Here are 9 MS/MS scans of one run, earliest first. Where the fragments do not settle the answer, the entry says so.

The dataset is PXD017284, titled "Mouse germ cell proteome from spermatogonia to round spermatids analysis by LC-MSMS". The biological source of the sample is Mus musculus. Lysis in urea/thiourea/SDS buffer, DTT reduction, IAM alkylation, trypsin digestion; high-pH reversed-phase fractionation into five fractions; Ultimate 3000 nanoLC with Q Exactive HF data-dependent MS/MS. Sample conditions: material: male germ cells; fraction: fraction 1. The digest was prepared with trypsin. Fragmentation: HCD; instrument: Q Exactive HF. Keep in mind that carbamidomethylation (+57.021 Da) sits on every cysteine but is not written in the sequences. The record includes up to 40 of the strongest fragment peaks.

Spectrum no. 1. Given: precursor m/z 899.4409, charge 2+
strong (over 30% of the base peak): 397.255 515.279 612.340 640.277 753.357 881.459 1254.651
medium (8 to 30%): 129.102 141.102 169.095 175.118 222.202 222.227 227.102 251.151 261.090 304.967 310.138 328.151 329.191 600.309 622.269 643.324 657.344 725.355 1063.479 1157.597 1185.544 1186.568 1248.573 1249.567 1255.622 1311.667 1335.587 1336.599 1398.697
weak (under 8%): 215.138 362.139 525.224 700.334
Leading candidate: APETSGPPPVDHPPPSSK picked at isotope +1 (confidence 0.90)
Theoretical neutral mass: 1795.8741 Da
Intensity explained: 36%
Measured neutral mass: 1796.867 Da (M+1 peak)
Peak assignments: 129.102 is y1-H2O, 141.102 is a2, 169.095 is b2, 310.138 is internal PET-H2O, 328.151 is internal PET, 515.279 is y5, 525.224 is b6-H2O, 612.340 is y6, 1157.597 is y11, 1185.544 is b12, 1254.651 is y12, 1311.667 is y13, 1398.697 is y14

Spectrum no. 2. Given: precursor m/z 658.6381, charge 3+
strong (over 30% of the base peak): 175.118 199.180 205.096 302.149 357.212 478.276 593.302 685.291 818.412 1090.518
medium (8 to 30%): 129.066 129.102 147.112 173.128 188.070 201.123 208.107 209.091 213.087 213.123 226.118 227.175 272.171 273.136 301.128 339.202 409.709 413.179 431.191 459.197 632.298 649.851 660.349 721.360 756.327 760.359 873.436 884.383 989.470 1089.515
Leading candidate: HYTGPEAQTGNPQN[Deamidated]GFVR (confidence 0.99)
Theoretical neutral mass: 1972.9028 Da
Precursor error: -5.2 ppm
Intensity explained: 40%
Measured neutral mass: 1972.892 Da
Peak assignments: 175.118 is y1, 273.136 is a2, 301.128 is b2, 409.709 is y7²⁺, 459.197 is b4, 478.276 is y4, 593.302 is y5, 685.291 is b6, 721.360 is y6, 756.327 is b7, 818.412 is y7, 884.383 is b8, 989.470 is y9, 1090.518 is y10

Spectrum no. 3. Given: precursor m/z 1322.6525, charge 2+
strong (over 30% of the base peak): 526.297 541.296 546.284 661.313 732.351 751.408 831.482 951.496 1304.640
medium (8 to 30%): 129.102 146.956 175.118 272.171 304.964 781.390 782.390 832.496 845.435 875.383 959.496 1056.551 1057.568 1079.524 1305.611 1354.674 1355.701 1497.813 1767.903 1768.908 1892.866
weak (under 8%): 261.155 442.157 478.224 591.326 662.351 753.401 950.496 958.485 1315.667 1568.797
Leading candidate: PNDDTFGKPSTPTEVPHAPGAPPQGK picked at isotope +2 (confidence 0.60)
Measured neutral mass: 2643.290 Da (M+2 peak)
Peak assignments: 129.102 is y1-H2O, 442.157 is b4, 526.297 is y5, 751.408 is y8, 875.383 is b8, 959.496 is y10, 1056.551 is y11, 1767.903 is y18, 1768.908 is y18 iso1

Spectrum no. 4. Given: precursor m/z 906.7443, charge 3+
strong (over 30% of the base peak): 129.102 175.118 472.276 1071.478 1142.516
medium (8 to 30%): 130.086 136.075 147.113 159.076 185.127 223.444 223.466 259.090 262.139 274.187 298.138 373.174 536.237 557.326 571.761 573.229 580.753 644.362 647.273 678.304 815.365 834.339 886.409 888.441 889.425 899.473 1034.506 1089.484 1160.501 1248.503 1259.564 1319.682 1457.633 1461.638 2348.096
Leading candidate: SAEESSKDPSAAVSDLAGGAAHTESADR picked at isotope +2 (confidence 0.90)
Theoretical neutral mass: 2715.2220 Da
Intensity explained: 53%
Measured neutral mass: 2717.211 Da (M+2 peak)
Peak assignments: 159.076 is b2, 175.118 is y1, 185.127 is internal LA, 259.090 is internal EE, 373.174 is internal AVSD, 536.237 is y11²⁺, 571.761 is y12²⁺, 580.753 is b12²⁺, 678.304 is y6, 815.365 is y7, 834.339 is b8, 886.409 is y8, 1071.478 is y11, 1089.484 is b11, 1142.516 is y12, 1160.501 is b12, 1259.564 is b13, 1457.633 is y15, 1461.638 is b15

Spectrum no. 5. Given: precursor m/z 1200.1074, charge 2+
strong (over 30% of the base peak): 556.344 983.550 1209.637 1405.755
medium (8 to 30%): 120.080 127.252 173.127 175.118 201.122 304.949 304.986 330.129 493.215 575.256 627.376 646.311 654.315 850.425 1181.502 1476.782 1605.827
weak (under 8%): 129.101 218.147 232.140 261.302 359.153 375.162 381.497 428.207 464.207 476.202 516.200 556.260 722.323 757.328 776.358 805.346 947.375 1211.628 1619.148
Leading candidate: TVSFSAAEEAPVPEPSTAAPLQAK picked at isotope +1 (confidence 0.90)
Theoretical neutral mass: 2397.2064 Da
Intensity explained: 67%
Measured neutral mass: 2398.200 Da (M+1 peak)
Peak assignments: 120.080 is Imm-F, 129.101 is y1-H2O, 173.127 is a2, 201.122 is b2, 218.147 is y2, 359.153 is internal SAAE, 428.207 is internal PSTAA, 556.344 is y5, 627.376 is y6, 646.311 is b7-H2O, 983.550 is y10, 1209.637 is y12, 1405.755 is y14, 1476.782 is y15, 1605.827 is y16

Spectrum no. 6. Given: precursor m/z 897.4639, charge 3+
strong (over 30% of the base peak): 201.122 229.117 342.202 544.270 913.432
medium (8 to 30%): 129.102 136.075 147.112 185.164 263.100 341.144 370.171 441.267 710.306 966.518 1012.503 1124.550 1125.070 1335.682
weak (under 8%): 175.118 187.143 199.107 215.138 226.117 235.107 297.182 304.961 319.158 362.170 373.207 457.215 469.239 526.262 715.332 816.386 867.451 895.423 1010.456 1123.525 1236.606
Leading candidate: DLIVPTGNPQDGKDLIVPTGNPQDGK picked at isotope +2 (confidence 0.90)
Theoretical neutral mass: 2687.3766 Da
Intensity explained: 77%
Measured neutral mass: 2689.370 Da (M+2 peak)
Peak assignments: 129.102 is y1-H2O, 147.112 is y1, 199.107 is internal PT, 201.122 is a2, 226.117 is internal PQ, 229.117 is b2, 319.158 is y3, 341.144 is internal PQD, 342.202 is b3, 370.171 is internal PTGN, 441.267 is b4, 457.215 is y9²⁺, 526.262 is y5-H2O, 544.270 is y5, 715.332 is y7, 816.386 is y8, 895.423 is y9-H2O, 913.432 is y9, 1012.503 is y10, 1124.550 is y22²⁺, 1335.682 is b13

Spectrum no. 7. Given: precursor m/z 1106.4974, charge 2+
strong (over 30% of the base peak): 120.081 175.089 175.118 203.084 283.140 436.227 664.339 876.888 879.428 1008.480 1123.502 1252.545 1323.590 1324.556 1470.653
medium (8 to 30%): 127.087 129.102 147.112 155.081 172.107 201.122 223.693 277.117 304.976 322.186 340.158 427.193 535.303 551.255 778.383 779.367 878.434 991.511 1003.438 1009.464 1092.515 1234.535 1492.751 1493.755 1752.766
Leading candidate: AMLSGPGQFAEN[Deamidated]ETNEVNFR (confidence 0.90); or AMLSGPGQFAENETN[Deamidated]EVNFR (confidence 0.10)
The site of the modification is ambiguous.
Theoretical neutral mass: 2210.9902 Da
Precursor error: -4.5 ppm
Intensity explained: 77%
Measured neutral mass: 2210.980 Da
Peak assignments for the leading candidate: 120.081 is Imm-F, 127.087 is internal GP-CO, 155.081 is internal GP, 175.089 is a2, 175.118 is y1, 201.122 is internal LS, 203.084 is b2, 283.140 is internal PGQ, 322.186 is y2, 340.158 is internal GPGQ, 436.227 is y3, 535.303 is y4, 664.339 is y5, 778.383 is y6, 876.888 is y15²⁺, 879.428 is y7, 1008.480 is y8, 1123.502 is y9, 1234.535 is y10-H2O, 1252.545 is y10, 1323.590 is y11, 1470.653 is y12, 1752.766 is y15

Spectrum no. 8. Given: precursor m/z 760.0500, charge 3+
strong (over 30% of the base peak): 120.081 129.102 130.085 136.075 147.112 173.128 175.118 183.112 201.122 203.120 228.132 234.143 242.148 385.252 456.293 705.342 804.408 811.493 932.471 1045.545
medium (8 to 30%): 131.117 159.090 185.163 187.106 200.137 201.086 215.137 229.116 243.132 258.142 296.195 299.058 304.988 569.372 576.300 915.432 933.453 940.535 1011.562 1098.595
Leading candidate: VTLSTAETENSVLQVEDNLSK picked at isotope +1 (confidence 0.90)
Theoretical neutral mass: 2276.1384 Da
Intensity explained: 59%
Measured neutral mass: 2277.128 Da (M+1 peak)
Peak assignments: 129.102 is y1-H2O, 130.085 is y1-NH3, 147.112 is y1, 173.128 is a2, 183.112 is b2-H2O, 187.106 is internal SV, 200.137 is internal QV-CO, 201.086 is internal AE, 201.122 is b2, 215.137 is internal TL, 228.132 is internal QV, 229.116 is internal VE, 234.143 is y2, 242.148 is internal LQ, 296.195 is b3-H2O, 576.300 is y5, 705.342 is y6, 804.408 is y7, 915.432 is y8-NH3, 932.471 is b9, 1045.545 is y9

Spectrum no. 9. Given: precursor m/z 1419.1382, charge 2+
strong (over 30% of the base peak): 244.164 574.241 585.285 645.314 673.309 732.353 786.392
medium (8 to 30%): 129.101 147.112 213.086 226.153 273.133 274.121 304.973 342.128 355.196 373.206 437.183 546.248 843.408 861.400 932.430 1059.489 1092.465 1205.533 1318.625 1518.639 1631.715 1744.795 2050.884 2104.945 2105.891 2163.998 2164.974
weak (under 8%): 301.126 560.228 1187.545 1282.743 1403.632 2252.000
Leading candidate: LCYHVLGTDQSEDILCAEFPDEPK picked at isotope +1 (confidence 0.99)
Theoretical neutral mass: 2835.2731 Da
Intensity explained: 91%
Measured neutral mass: 2836.262 Da (M+1 peak)
Peak assignments: 129.101 is y1-H2O, 147.112 is y1, 213.086 is internal PD, 226.153 is y2-H2O, 244.164 is y2, 273.133 is internal YH-CO, 274.121 is b2, 301.126 is internal YH, 342.128 is internal PDE, 355.196 is y3-H2O, 373.206 is y3, 437.183 is b3, 546.248 is a4, 560.228 is internal CYHV, 574.241 is b4, 585.285 is y5, 645.314 is a5, 673.309 is b5, 732.353 is y6, 786.392 is b6, 843.408 is b7, 861.400 is y7, 932.430 is y8, 1059.489 is b9, 1092.465 is y9, 1187.545 is b10, 1205.533 is y10, 1318.625 is y11, 1403.632 is b12, 1518.639 is b13, 1631.715 is b14, 2050.884 is y18, 2252.000 is b19